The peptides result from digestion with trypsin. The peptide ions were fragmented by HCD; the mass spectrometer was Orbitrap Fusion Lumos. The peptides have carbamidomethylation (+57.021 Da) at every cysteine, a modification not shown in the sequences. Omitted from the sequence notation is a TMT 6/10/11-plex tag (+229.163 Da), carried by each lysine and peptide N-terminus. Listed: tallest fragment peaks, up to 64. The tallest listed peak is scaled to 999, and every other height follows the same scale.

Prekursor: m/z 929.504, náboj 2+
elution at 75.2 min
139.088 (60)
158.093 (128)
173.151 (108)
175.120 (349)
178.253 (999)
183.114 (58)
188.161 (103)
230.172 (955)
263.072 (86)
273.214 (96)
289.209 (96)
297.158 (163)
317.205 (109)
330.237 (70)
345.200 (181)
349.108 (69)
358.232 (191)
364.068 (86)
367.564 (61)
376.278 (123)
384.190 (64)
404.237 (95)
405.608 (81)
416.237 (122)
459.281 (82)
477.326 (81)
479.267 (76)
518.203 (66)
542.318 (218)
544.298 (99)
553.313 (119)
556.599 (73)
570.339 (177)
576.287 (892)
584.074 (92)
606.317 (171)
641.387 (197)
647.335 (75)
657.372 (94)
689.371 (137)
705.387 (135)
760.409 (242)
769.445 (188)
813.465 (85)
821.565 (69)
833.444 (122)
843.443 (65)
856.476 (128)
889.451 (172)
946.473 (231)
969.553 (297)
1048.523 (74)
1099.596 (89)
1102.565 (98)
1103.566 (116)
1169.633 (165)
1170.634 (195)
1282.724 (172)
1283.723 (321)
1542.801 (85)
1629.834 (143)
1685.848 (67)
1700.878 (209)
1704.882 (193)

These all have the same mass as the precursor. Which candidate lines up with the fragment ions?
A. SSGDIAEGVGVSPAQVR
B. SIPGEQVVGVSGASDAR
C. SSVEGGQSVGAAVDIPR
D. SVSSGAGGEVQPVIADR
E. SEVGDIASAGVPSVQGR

The answer is A, SSGDIAEGVGVSPAQVR.

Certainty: 99%
Assignments: y1-NH3 (158.09) | y1 (175.12) | cleaved tag (230.17) | a1 (289.21) | internal PAQ (297.16) | b1 (317.21) | internal SPAQ (384.19) | b2 (404.24) | y5-NH3 (553.31) | y5 (570.34) | b4 (576.29) | y6 (657.37) | b5 (689.37) | b6 (760.41) | y8 (813.47) | b7 (889.45) | b8 (946.47) | y10 (969.55) | b10 (1102.57) | b10+i (1103.57) | y12 (1169.63) | y12+i (1170.63) | y13 (1282.72)